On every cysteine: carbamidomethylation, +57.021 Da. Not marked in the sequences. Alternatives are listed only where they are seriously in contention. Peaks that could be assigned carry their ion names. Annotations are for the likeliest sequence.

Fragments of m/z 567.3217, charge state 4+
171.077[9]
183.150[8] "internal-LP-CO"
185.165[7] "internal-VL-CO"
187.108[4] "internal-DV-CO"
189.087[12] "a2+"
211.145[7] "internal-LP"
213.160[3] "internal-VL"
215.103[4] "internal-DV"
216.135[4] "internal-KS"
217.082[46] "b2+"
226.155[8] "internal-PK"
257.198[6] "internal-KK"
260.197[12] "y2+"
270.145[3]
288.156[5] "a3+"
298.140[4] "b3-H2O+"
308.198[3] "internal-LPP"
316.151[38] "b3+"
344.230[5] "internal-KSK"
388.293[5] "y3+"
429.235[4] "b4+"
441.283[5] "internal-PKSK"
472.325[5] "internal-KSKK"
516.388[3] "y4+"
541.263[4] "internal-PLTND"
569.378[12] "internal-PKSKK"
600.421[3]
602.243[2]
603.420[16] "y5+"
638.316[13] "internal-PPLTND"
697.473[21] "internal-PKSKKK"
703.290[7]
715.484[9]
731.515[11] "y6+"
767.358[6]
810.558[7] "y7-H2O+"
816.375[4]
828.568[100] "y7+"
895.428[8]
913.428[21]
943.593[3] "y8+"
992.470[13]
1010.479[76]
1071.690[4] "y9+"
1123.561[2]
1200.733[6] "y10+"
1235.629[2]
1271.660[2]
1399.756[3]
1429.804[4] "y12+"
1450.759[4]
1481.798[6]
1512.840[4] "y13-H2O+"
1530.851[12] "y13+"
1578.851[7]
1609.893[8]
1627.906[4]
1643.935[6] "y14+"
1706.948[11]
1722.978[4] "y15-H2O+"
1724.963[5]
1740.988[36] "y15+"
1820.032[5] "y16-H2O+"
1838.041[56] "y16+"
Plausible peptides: {"TDVLPPLTNDEKDPKSKKKL": 0.99}
Mods: none; Monoisotopic mass: 2265.2580 Da; Explained intensity: 71%; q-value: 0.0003; Measured neutral mass: 2265.258 Da

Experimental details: Organism: Caenorhabditis elegans. The digestion used chymotrypsin.